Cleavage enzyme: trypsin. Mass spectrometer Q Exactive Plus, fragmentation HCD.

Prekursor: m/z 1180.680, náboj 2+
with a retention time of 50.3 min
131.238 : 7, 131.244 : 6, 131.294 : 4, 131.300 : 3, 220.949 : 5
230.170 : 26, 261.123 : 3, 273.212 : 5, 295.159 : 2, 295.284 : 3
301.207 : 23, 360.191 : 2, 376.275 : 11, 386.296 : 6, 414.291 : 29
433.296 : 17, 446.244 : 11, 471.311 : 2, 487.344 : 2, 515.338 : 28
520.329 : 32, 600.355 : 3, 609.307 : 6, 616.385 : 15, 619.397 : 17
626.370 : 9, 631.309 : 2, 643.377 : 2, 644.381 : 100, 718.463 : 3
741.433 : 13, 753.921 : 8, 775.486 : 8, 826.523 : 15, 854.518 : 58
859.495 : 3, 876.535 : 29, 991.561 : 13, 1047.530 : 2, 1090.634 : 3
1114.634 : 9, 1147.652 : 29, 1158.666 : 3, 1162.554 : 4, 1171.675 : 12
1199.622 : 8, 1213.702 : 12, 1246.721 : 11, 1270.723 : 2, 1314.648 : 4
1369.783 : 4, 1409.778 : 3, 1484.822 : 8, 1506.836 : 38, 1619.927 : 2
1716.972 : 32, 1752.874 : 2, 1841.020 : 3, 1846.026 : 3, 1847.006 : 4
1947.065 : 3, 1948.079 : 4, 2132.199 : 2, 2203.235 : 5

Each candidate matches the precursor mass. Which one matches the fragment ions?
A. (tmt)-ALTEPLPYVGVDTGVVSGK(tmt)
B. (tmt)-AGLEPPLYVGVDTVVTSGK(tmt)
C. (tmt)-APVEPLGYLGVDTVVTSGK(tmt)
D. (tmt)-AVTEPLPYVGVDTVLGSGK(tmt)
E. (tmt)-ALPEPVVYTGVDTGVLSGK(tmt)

A - (tmt)-ALTEPLPYVGVDTGVVSGK(tmt). Per candidate, the matched b and y ions number 30 for A, 7 for B, 6 for C, 5 for D and 7 for E.

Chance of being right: 99%
What each peak is: 644.381 = b4, 854.518 = b6, 1506.836 = y13, 1716.972 = y15, 520.329 = y3, 414.291 = b2, 876.535 = y7, 1147.652 = y10, 515.338 = b3, 230.170 = intact tag, 301.207 = b1, 619.397 = y4, 433.296 = y2, 826.523 = a6, 616.385 = a4, 741.433 = b5, 991.561 = y8, 1213.702 = b9, 1171.675 = precursor-H2O 2+, 1246.721 = y11, 376.275 = y1, 1114.634 = b8, 626.370 = b4-H2O, 1484.822 = b12, 775.486 = y6, 753.921 = y13 2+, 386.296 = a2, 273.212 = a1, 1369.783 = b11, 1948.079 = y17 isotope, 1090.634 = y9, 1409.778 = y12, 1841.020 = b16, 1947.065 = y17, 1846.026 = y16, 718.463 = y5, 261.123 = internal-PY, 1270.723 = b10, 487.344 = a3, 631.309 = internal-PYVGVD, 360.191 = internal-PYV, 1619.927 = y14